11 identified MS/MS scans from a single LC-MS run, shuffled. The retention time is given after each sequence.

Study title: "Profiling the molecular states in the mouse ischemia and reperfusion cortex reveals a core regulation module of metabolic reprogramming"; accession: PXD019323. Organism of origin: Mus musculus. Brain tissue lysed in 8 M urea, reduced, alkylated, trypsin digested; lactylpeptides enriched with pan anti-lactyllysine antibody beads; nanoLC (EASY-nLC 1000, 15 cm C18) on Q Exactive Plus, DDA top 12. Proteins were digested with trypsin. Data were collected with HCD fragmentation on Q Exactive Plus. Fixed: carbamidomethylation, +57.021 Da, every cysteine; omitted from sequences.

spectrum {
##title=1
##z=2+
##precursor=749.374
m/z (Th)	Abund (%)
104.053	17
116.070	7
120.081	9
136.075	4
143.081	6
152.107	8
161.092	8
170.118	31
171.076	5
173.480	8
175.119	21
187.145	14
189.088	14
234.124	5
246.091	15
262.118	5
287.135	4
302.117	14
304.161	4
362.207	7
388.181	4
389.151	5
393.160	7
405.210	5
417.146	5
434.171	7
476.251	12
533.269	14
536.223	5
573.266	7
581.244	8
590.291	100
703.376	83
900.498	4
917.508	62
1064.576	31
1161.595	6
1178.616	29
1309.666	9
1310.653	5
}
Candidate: STMNFK[hydroxyisobutyryl]IGGATER
Confidence: 0.90
Annotated peaks:
590.29 y6
703.38 y7
917.51 y8
1064.58 y9
1178.62 y10
175.12 y1
104.05 imm(M)
246.09 int MN
189.09 b2
533.27 y5
302.12 b3-H2O
476.25 y4
120.08 imm(F)
1309.67 y11
161.09 a2
581.24 b5
573.27 y6-NH3
434.17 b4
362.21 int FK[hydroxyisobutyryl]
393.16 int MNF
1161.60 y10-NH3
234.12 int NF-CO
417.15 b4-NH3
405.21 y3
171.08 b2-H2O
262.12 int NF
287.14 y2-NH3
304.16 y2
388.18 y3-NH3
Recorded at 25.2 min

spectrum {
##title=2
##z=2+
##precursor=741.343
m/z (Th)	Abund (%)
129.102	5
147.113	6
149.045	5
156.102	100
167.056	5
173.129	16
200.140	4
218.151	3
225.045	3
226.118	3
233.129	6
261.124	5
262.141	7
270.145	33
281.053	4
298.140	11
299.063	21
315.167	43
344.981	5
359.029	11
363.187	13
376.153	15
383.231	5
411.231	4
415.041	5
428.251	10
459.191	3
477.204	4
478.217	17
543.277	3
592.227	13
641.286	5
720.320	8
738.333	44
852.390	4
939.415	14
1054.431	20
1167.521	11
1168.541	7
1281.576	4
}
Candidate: K[Lactyl]NIDSNPYDTDK
Confidence: 0.90
Annotated peaks:
738.33 y6
315.17 b2
1054.43 y9
478.22 y4
173.13 a1
376.15 int PYD
939.42 y8
592.23 int PYDTD
363.19 y3
1167.52 y10
298.14 b2-NH3
428.25 b3
720.32 y6-H2O
262.14 y2
147.11 y1
233.13 int PY-CO
641.29 y5
261.12 int PY
129.10 y1-H2O
1281.58 y11
852.39 y7
411.23 b3-NH3
543.28 b4
Recorded at 12.9 min

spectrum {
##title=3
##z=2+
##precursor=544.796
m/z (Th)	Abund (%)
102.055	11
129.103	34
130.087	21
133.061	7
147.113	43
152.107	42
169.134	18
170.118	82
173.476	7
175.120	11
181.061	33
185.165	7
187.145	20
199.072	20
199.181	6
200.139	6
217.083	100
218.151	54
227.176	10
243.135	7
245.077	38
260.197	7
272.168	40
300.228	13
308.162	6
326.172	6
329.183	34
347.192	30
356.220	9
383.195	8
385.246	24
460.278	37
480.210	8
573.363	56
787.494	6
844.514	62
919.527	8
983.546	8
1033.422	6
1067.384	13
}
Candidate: DEGK[hydroxyisobutyryl]LLEAK
Confidence: 0.90
Annotated peaks:
217.08 a2
844.51 y7
573.36 y5
218.15 y2
147.11 y1
245.08 b2
460.28 y4
129.10 y1-H2O
329.18 y3-H2O
347.19 y3
385.25 y6-H2O 2+
130.09 y1-NH3
102.06 imm(E)
227.18 int LL
356.22 int LLE
243.14 int LE
787.49 y6
199.18 int LL-CO
200.14 y2-H2O
Recorded at 19.3 min

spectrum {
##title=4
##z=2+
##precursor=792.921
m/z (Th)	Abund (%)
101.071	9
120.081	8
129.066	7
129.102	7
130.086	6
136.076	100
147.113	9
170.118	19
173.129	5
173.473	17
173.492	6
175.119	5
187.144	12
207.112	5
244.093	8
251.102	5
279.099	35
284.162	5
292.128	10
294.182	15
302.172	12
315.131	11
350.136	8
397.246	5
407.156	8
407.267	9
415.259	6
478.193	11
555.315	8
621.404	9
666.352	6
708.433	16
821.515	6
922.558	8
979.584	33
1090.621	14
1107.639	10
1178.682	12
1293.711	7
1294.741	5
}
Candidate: GAYDAQGTLSK[hydroxyisobutyryl]IFK
Confidence: 0.90
Annotated peaks:
136.08 imm(Y)
279.10 int YD
979.58 y8
708.43 y5
294.18 y2
1090.62 y9-NH3
1178.68 y10
302.17 int SK[hydroxyisobutyryl]
315.13 int DAQ
478.19 b5
1107.64 y9
292.13 b3
147.11 y1
101.07 a2
407.27 y3
621.40 y4
350.14 int AYD
407.16 b4
120.08 imm(F)
922.56 y7
129.10 y1-H2O
129.07 b2
1293.71 y11
821.52 y6
130.09 y1-NH3
415.26 int LSK[hydroxyisobutyryl]
284.16 int SK[hydroxyisobutyryl]-H2O
397.25 int LSK[hydroxyisobutyryl]-H2O
251.10 int YD-CO
Recorded at 37.7 min

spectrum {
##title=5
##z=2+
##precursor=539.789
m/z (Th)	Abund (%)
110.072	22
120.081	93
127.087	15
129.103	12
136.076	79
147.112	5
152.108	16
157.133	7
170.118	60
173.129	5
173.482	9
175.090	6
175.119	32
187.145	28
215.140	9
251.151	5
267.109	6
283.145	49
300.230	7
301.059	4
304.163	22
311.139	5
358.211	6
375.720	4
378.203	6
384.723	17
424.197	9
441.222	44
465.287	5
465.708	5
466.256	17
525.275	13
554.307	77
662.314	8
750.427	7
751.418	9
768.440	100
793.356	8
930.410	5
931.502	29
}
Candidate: FYK[hydroxyisobutyryl]LHER
Confidence: 0.90
Annotated peaks:
768.44 y5
120.08 imm(F)
136.08 imm(Y)
554.31 y4
283.15 a2
441.22 y3
175.12 y1
931.50 y6
304.16 y2
110.07 imm(H)
384.72 y5 2+
466.26 y6 2+
525.28 b3
751.42 y5-NH3
424.20 y3-NH3
750.43 y5-H2O
378.20 int YK[hydroxyisobutyryl]
267.11 int HE
465.29 int K[hydroxyisobutyryl]LH
311.14 b2
251.15 int LH
375.72 y5-H2O 2+
Recorded at 14.2 min

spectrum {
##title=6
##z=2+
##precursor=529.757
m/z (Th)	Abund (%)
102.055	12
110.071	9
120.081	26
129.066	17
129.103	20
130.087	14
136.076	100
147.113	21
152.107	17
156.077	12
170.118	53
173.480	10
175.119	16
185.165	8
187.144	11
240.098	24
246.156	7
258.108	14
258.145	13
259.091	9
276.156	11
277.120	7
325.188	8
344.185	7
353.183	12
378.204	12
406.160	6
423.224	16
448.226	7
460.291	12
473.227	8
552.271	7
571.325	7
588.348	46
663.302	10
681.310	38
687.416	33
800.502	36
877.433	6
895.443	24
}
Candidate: YK[hydroxyisobutyryl]EEFEK
Confidence: 0.90
Annotated peaks:
136.08 imm(Y)
681.31 y5
120.08 imm(F)
895.44 y6
147.11 y1
129.10 y1-H2O
423.22 y3
130.09 y1-NH3
258.15 y2-H2O
378.20 b2
102.06 imm(E)
276.16 y2
663.30 y5-H2O
259.09 int EE
473.23 int K[hydroxyisobutyryl]EE
344.19 int K[hydroxyisobutyryl]E
448.23 y6 2+
552.27 y4
277.12 int EF
877.43 y6-H2O
406.16 int EEF
Recorded at 13.1 min

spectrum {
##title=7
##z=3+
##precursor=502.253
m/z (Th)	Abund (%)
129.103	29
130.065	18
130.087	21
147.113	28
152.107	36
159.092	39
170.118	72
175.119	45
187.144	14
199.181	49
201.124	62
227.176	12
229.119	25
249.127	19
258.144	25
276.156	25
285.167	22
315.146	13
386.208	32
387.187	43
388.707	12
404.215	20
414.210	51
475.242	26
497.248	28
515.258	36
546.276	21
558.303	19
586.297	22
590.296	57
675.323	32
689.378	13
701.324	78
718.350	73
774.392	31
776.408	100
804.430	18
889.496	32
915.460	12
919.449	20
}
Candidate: RQETADK[hydroxyisobutyryl]WQEK
Confidence: 0.90
Annotated peaks:
701.32 b6
590.30 y4
414.21 b3
387.19 y3-NH3
159.09 imm(W)
515.26 b4
386.21 y3-H2O
129.10 y1-H2O
147.11 y1
497.25 b4-H2O
276.16 y2
258.14 y2-H2O
586.30 b5
285.17 b2
130.09 y1-NH3
546.28 y8 2+
919.45 y6
404.22 y3
249.13 b4-H2O 2+
558.30 a5
804.43 y5
315.15 int WQ
915.46 b7
Recorded at 10.7 min

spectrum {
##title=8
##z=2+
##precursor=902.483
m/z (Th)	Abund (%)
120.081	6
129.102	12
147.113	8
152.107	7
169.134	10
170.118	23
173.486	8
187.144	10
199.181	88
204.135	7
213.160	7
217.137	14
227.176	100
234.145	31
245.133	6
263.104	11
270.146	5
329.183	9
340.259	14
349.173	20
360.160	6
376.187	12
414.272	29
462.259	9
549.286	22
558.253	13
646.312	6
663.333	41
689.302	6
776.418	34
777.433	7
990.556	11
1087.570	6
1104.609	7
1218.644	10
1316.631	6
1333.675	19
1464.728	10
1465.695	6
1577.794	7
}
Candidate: ILLMDNNK[hydroxyisobutyryl]LNSLDSK
Confidence: 0.90
Annotated peaks:
227.18 b2
199.18 a2
663.33 y6
776.42 y7
234.15 y2
549.29 y5
349.17 y3
1333.68 y11
340.26 b3
217.14 int LM-CO
558.25 int DNNK[hydroxyisobutyryl]
129.10 y1-H2O
990.56 y8
1464.73 y12
1218.64 y10
329.18 int NK[hydroxyisobutyryl]
462.26 y4
147.11 y1
1577.79 y13
1104.61 y9
360.16 int LMD
646.31 y6-NH3
1087.57 y9-NH3
1316.63 y11-NH3
245.13 int LM
Recorded at 36.2 min

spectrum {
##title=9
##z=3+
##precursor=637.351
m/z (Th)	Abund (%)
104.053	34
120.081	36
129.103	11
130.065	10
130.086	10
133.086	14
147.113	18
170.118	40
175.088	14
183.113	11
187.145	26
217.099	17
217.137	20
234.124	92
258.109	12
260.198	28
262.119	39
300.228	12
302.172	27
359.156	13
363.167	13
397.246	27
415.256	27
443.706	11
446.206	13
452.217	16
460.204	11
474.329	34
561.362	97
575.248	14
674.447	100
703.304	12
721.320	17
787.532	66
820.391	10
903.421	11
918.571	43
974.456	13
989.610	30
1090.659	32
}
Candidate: NFTTEQVTAMLLSK[hydroxyisobutyryl]LK
Confidence: 0.90
Annotated peaks:
674.45 y5
561.36 y4
234.12 a2
787.53 y6
918.57 y7
262.12 b2
120.08 imm(F)
104.05 imm(M)
474.33 y3
1090.66 y9
989.61 y8
260.20 y2
415.26 int LSK[hydroxyisobutyryl]
302.17 int SK[hydroxyisobutyryl]
397.25 int LSK[hydroxyisobutyryl]-H2O
147.11 y1
721.32 b6
575.25 b5-H2O
359.16 int TEQ
974.46 b9-H2O
446.21 b4-H2O
363.17 b3
258.11 int EQ
703.30 b6-H2O
129.10 y1-H2O
460.20 int TTEQ
903.42 b8-H2O
820.39 b7
130.09 y1-NH3
Recorded at 51.3 min

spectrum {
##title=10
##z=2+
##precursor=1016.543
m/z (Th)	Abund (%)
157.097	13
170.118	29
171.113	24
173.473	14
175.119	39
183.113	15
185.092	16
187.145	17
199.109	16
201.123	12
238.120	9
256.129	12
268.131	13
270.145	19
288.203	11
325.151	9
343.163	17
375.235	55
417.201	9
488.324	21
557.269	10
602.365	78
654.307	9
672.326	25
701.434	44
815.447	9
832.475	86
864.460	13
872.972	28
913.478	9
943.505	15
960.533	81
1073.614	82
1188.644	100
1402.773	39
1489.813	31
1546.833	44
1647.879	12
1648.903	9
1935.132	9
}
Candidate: ISSPTGSK[hydroxyisobutyryl]DLQMVNISLR
Confidence: 0.90
Annotated peaks:
1188.64 y10
832.48 y7
1073.61 y9
960.53 y8
602.37 y5
375.24 y3
1546.83 y13
701.43 y6
1402.77 y11
175.12 y1
1489.81 y12
872.97 y15 2+
672.33 int PTGSK[hydroxyisobutyryl]D
171.11 int PT-CO
488.32 y4
270.15 b3-H2O
343.16 int SPTG
185.09 int SP
199.11 int PT
183.11 b2-H2O
943.51 y8-NH3
864.46 y15-NH3 2+
157.10 int SP-CO
256.13 int PTG
1647.88 y14
201.12 b2
288.20 y2
238.12 int PTG-H2O
815.45 y7-NH3
417.20 int SK[hydroxyisobutyryl]D
Recorded at 36.3 min

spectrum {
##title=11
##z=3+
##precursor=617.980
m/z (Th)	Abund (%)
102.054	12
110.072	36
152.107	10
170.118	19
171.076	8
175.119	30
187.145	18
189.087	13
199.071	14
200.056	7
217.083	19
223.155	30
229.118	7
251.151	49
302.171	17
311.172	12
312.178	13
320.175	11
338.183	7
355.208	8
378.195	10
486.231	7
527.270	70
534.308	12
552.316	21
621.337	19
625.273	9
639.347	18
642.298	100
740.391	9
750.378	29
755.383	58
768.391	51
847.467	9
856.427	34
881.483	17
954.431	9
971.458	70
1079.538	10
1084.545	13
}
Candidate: HLSK[hydroxyisobutyryl]SELDTIDSQHR
Confidence: 0.90
Annotated peaks:
642.30 y5
971.46 y8
527.27 y4
755.38 y6
768.39 b6
251.15 b2
110.07 imm(H)
856.43 y7
223.16 a2
175.12 y1
750.38 b6-H2O
552.32 b4
217.08 int SE
621.34 b5-H2O
639.35 b5
302.17 int SK[hydroxyisobutyryl]
881.48 b7
199.07 int SE-H2O
189.09 int SE-CO
1084.55 y9
312.18 y2
311.17 b5-H2O 2+
534.31 b4-H2O
102.05 imm(E)
320.18 b5 2+
378.20 y6 2+
1079.54 b9-H2O
954.43 y8-NH3
740.39 a6
625.27 y5-NH3
338.18 b3
486.23 y8 2+
229.12 int LD
Recorded at 14.6 min